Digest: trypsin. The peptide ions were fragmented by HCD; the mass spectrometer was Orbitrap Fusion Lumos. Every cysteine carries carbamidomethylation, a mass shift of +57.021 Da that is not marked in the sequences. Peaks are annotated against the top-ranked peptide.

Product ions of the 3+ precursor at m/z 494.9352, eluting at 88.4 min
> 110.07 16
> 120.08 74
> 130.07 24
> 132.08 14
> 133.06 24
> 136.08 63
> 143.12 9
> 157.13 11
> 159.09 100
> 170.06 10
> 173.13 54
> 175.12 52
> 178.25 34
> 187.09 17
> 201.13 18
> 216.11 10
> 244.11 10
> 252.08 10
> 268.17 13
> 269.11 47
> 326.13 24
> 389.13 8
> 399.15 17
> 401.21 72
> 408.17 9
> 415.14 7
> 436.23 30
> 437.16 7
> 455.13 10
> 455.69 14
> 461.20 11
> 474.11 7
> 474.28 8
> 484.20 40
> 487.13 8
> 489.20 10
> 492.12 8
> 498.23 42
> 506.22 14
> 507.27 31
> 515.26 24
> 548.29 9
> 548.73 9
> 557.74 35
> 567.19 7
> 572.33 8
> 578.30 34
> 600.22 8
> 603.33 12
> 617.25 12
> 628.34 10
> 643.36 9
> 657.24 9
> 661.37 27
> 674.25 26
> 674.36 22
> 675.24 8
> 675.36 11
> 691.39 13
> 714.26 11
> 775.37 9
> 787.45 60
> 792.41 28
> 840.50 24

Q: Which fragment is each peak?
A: y1+ = 175.12 | y4+ = 436.23 | y5+ = 507.27 | y6+ = 578.30 | y7+ = 691.39 | b5+ = 548.29 | b6+ = 661.37 | b7+ = 792.41 | y7-NH3+ = 674.36 | b6-H2O+ = 643.36 | immonium H = 110.07 | immonium F = 120.08

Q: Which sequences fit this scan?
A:
* EHPLALMLAAGGFR, probability 99%

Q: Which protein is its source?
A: Prephenate dehydrogenase (Moth_1333, Q2RIU3), residues 213 to 226; the same sequence is also encoded elsewhere (other genes: 3).

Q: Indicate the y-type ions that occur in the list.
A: y1, y4, y5, y6 and y7.

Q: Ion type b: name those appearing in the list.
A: b5, b6 and b7.

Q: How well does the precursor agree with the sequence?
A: The theoretical m/z is 494.9344, which gives an error of +1.7 ppm.